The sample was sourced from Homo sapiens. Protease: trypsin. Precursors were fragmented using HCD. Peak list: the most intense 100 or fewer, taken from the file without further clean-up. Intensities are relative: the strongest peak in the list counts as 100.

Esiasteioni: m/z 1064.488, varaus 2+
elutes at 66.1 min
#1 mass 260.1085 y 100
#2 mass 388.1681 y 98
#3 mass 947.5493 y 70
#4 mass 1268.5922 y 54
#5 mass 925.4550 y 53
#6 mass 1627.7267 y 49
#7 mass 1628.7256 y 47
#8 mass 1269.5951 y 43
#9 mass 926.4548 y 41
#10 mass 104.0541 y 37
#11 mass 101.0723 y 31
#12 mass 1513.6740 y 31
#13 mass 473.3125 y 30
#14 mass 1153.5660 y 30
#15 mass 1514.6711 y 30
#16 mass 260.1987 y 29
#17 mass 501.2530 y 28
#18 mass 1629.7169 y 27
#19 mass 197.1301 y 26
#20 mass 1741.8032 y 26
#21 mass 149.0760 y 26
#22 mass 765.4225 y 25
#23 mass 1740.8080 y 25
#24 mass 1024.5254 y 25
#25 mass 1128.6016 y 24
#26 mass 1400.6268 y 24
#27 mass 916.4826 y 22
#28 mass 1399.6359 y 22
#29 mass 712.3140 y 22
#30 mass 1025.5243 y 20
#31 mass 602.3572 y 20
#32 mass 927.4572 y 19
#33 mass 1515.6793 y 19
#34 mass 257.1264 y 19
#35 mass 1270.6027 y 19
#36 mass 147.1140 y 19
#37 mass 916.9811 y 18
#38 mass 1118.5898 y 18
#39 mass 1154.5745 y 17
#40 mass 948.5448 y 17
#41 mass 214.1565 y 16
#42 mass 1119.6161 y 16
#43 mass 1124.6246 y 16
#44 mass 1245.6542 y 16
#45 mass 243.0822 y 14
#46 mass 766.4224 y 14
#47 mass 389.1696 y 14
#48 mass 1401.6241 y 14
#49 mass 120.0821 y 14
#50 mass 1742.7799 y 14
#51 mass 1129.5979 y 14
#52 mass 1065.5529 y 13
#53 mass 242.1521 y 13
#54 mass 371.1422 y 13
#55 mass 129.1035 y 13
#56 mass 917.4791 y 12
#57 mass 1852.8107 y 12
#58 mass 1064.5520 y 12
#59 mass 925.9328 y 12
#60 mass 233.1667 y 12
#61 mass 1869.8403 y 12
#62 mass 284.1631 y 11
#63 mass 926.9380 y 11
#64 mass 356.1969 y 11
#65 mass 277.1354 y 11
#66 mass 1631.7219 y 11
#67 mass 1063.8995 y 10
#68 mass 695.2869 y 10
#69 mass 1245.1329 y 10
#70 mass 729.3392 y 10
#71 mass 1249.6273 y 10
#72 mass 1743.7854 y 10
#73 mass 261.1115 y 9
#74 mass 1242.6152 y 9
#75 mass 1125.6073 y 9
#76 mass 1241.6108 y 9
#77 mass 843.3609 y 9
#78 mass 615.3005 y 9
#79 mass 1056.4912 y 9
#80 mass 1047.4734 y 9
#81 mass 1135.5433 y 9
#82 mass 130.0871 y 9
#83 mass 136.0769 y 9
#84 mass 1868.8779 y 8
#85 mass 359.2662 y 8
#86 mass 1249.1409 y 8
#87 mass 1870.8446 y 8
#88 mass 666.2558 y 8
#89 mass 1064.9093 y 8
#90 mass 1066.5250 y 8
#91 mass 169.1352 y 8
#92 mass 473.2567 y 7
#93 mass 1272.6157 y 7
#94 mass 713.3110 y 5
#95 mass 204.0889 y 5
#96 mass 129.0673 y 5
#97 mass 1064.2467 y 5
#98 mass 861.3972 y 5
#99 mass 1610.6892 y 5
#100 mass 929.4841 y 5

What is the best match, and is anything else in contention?
MQQLNNMDEVC(+57.02)YENVLK (confident)

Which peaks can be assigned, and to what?
260.1085 [b2], 388.1681 [b3], 1268.5922 [y10], 925.4550 [y7], 1627.7267 [y13], 1628.7256 [y13 13C], 1269.5951 [y10 13C], 926.4548 [y7 13C], 104.0541 [imm M], 101.0723 [imm Q], 1513.6740 [y12], 473.3125 [y4], 1153.5660 [y9], 1514.6711 [y12 13C], 260.1987 [y2], 501.2530 [b4], 1629.7169 [y13 13C2], 1741.8032 [y14 13C], 765.4225 [y6], 1740.8080 [y14], 1024.5254 [y8], 1399.6359 [y11], 712.3140 [b6-17], 1025.5243 [y8 13C], 602.3572 [y5], 927.4572 [y7 13C2], 1515.6793 [y12 13C2], 257.1264 [int. QQ], 1270.6027 [y10 13C2], 147.1140 [y1], 1154.5745 [y9 13C], 214.1565 [int. QL-28], 243.0822 [b2-17], 766.4224 [y6 13C], 389.1696 [b3 13C], 242.1521 [int. QL], 371.1422 [b3-17], 129.1035 [y1-18], 925.9328 [y15-18^2], 356.1969 [int. QLN], 729.3392 [b6], 261.1115 [b2 13C], 843.3609 [b7-17], 615.3005 [b5], 1135.5433 [y9-18], 130.0871 [y1-17], 136.0769 [imm Y], 1868.8779 [y15], 359.2662 [y3], 473.2567 [a4], 713.3110 [b6-17 13C], 1610.6892 [y13-17]

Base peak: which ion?
What appears at m/z 260.1085 is b2, namely the first 2 residues (MQ), charge 1+.

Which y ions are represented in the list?
y1, y2, y3, y4, y5, y6, y7, y8, y9, y10, y11, y12, y13, y14 and y15.

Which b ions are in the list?
b2, b3, b4, b5 and b6.